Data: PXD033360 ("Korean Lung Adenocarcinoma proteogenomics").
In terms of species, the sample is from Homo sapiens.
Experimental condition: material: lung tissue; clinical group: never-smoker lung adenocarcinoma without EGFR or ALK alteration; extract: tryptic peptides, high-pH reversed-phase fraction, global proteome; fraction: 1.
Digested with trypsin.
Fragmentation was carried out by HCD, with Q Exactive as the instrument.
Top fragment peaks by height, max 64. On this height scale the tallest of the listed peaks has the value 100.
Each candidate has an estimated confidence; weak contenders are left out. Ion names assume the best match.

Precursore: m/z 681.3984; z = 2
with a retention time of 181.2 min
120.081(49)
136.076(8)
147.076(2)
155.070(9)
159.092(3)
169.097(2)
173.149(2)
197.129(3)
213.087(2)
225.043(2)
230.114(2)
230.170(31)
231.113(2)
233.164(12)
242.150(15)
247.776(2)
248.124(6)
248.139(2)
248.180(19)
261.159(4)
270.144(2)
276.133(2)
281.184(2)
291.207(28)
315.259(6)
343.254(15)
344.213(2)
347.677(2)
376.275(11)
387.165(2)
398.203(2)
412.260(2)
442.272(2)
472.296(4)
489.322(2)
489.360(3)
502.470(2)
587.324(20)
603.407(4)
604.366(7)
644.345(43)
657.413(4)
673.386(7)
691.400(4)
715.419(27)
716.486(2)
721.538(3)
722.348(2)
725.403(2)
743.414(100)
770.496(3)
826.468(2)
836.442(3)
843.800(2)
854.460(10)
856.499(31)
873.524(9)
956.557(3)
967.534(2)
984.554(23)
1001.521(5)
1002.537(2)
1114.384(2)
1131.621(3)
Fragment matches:
mz,ion
343.254,b1+
472.296,b2+
587.324,b3+
644.345,b4+
743.414,b5+
856.499,b6+
984.554,b7+
1131.621,b8+
1001.521,y9-H2O+
725.403,b5-H2O+
967.534,b7-NH3+
315.259,a1+
715.419,a5+
956.557,a7+
233.164,int(FL-CO)
242.150,int(LQ)
248.139,int(QF-CO)
261.159,int(FL)
276.133,int(QF)
120.081,immonium F
230.170,intact tag
Proposed sequence: (+229.16)-IEDGVLQFLV
Probability correct: 99%
Lower-ranked matches: none
Chemical formula: C61[13C]4H105N12[15N]O18
Calculated mass: 1360.7805 Da
Error: +1.3 ppm
Backbone bonds with an ion: 8 of 9
From protein: Collagen alpha-3(VI) chain (COL6A3, P12111)
Residues: 936-945
Specificity: one end was not made by the enzyme
Order taken from the database: L9-V10